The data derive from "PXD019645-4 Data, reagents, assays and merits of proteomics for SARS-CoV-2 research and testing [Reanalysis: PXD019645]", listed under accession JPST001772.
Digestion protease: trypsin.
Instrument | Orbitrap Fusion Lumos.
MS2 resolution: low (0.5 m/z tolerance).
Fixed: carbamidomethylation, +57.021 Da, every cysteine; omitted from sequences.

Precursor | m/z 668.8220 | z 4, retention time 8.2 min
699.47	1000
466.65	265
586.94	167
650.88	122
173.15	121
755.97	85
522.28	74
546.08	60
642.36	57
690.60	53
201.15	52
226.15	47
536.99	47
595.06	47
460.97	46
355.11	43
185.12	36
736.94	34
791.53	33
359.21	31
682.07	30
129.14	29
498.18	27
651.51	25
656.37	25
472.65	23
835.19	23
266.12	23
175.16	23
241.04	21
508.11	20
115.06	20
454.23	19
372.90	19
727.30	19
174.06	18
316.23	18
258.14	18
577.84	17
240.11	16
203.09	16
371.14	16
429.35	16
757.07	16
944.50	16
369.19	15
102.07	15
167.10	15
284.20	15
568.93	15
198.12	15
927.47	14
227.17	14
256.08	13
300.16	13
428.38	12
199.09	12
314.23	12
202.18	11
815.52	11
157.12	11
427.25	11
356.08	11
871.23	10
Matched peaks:
m/z 175.16: y1
m/z 586.94: y11++
m/z 650.88: y12++
m/z 699.47: y13++
m/z 466.65: y13+++
m/z 755.97: y14++
m/z 791.53: y15++
m/z 835.19: y16++
m/z 656.37: y6-NH3
m/z 241.04: b2-H2O
Top candidate: EEKEEEDDSALPQEVSIAASRPSR
Conf.: firm, 99%
Also possible: n/a
Modifications: none
Formula: C109H178N32O46
Matched intensity: 55%
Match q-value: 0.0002
Neutral mass: 2671.259 Da